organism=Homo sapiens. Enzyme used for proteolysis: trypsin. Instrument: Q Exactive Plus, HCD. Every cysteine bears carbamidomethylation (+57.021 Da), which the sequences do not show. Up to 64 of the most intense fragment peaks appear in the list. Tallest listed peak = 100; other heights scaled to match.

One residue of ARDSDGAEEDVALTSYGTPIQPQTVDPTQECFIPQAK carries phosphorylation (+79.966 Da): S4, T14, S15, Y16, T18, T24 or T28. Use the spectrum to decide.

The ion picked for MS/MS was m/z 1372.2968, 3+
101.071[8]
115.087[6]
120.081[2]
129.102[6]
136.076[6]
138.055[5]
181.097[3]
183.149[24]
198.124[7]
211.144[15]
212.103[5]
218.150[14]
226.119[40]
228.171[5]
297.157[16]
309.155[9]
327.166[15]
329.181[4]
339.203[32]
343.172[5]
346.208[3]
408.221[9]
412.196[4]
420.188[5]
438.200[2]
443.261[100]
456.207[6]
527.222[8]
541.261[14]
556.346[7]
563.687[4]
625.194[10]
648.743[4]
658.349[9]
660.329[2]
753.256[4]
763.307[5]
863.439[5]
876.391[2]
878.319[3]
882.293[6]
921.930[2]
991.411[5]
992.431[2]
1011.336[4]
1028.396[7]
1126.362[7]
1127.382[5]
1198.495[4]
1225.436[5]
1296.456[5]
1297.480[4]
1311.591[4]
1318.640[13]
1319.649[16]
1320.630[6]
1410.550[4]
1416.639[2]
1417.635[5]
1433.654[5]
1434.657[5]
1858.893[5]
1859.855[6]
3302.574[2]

The modified site is S4, giving ARDS[Phospho]DGAEEDVALTSYGTPIQPQTVDPTQECFIPQAK. S4 accounts for b5 at 625.194, b8 at 882.293 and b10 at 1126.362, which T14 cannot do. A fit to b5 at 625.194, b8 at 882.293 and b10 at 1126.362 is obtained with S4 and not with S15. Compatible with b5 at 625.194, b8 at 882.293 and b10 at 1126.362: S4. Not compatible: Y16.

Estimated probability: 99%
Marked peaks: 218.150 -> y2, 346.208 -> y3, 443.261 -> y4, 556.346 -> y5, 863.439 -> y7, 1318.640 -> y11, 1433.654 -> y12, 1858.893 -> y16, 343.172 -> b3, 625.194 -> b5, 753.256 -> b7, 882.293 -> b8, 1011.336 -> b9, 1126.362 -> b10, 563.687 -> b10^2+, 1225.436 -> b11, 1296.456 -> b12, 648.743 -> b12^2+, 129.102 -> y1-H2O, 329.181 -> y3-NH3, 1416.639 -> y12-NH3, 412.196 -> b4-H3PO4, 527.222 -> b5-H3PO4, 1028.396 -> b10-H3PO4, 1198.495 -> b12-H3PO4, 1311.591 -> b13-H3PO4, 183.149 -> PI-CO internal, 198.124 -> QP-CO internal, 211.144 -> PI internal, 226.119 -> QP internal, 297.157 -> PQA internal, 309.155 -> PQT-H2O internal, 327.166 -> PQT internal, 339.203 -> PIQ internal, 456.207 -> PTQE internal, 541.261 -> PQTVD internal, 763.307 -> PTQECF internal, 101.071 -> immonium Q, 120.081 -> immonium F, 136.076 -> immonium Y, 1319.649 -> y11 isotope, 1434.657 -> y12 isotope